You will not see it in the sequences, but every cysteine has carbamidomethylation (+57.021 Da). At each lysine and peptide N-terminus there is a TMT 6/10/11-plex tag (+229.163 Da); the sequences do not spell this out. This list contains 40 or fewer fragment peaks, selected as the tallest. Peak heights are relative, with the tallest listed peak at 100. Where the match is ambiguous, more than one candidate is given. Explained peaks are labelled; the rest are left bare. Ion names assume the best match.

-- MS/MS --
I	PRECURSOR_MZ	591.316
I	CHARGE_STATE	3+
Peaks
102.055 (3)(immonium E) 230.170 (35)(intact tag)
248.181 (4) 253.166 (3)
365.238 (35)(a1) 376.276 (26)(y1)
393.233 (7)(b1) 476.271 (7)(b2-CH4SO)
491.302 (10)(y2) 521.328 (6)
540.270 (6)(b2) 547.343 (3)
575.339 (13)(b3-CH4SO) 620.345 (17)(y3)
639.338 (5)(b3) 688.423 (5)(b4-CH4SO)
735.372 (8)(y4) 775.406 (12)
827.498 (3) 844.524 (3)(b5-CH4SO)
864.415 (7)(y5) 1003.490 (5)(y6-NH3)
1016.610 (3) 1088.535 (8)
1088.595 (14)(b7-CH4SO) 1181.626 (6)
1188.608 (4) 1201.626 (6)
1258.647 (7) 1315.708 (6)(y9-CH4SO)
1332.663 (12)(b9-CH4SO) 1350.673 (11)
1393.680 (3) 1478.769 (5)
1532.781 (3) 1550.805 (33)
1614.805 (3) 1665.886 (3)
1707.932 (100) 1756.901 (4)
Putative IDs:
  YM(+15.99)VIREDEDK, probability 99%
Modifications: oxidation on M2; Matched intensity: 49%; Backbone bonds with an ion: 8 of 9; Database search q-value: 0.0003; Source protein: Small ribosomal subunit protein bS6 (rpsF, P66595); Residues: 89-98; Species: Staphylococcus aureus; Precursor neutral mass: 1770.926 Da; Residues whose order the peaks leave open: I4-R5

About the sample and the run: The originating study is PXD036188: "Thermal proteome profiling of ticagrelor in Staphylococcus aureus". Taxon: Staphylococcus aureus. Experimental condition: tmt mix: ticagrelor doses and temperatures (2D thermal proteome profiling). The proteins were cleaved with trypsin. Data were collected on Q Exactive.